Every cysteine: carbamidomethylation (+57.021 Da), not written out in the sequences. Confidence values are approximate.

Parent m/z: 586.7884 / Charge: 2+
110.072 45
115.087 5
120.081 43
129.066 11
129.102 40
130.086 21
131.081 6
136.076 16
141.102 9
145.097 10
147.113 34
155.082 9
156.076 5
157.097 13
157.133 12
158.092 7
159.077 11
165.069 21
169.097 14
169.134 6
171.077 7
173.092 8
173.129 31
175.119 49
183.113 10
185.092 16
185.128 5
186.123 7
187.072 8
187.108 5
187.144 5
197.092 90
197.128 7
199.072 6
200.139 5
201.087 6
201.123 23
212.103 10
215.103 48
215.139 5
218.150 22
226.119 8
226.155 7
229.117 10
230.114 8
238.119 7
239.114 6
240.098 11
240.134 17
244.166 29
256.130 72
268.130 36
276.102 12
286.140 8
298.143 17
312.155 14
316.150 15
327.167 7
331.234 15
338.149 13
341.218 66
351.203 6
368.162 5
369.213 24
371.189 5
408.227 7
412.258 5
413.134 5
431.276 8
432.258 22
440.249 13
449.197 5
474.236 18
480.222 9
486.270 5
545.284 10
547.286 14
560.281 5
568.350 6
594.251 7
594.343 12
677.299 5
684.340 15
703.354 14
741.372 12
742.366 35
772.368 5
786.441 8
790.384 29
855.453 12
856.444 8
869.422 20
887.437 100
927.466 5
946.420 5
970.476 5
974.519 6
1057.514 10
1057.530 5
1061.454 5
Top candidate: [Acetyl]-ATAPSGTHNFK [99%]
Mods: acetylation on the N-terminus
Monoisotopic mass: 1171.5622 Da
Mass error: +0.1 ppm
Backbone bonds with an ion: 7 of 10
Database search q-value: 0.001
Residues the ladder does not order: A1-T2, G6-T7, N9-F10
Labelled peaks: y8+ = 887.44; b2-H2O+ = 197.09; APS internal = 256.13; b2+ = 215.10; imm H = 110.07; imm F = 120.08; y1-H2O+ = 129.10; b3-H2O+ = 268.13; y1+ = 147.11; y7+ = 790.38; y1-NH3+ = 130.09; y8-H2O+ = 869.42; y6+ = 703.35; y4+ = 545.28; PSGTH internal = 480.22; b3+ = 286.14; APS-H2O internal = 238.12; y3+ = 408.23; y7-H2O+ = 772.37; a2+ = 187.11

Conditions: Species in the dataset: Spodoptera frugiperda and Trichoplusia ni. The sample: strain: Sf21; material: cells; extract: tryptic peptides, high pH reversed-phase prefractionated; method: MaxQuant Andromeda peak list, HCD FTMS. Protease: trypsin. The peak lists were processed by MaxQuant, which moves fragments of known charge to their 1+ m/z.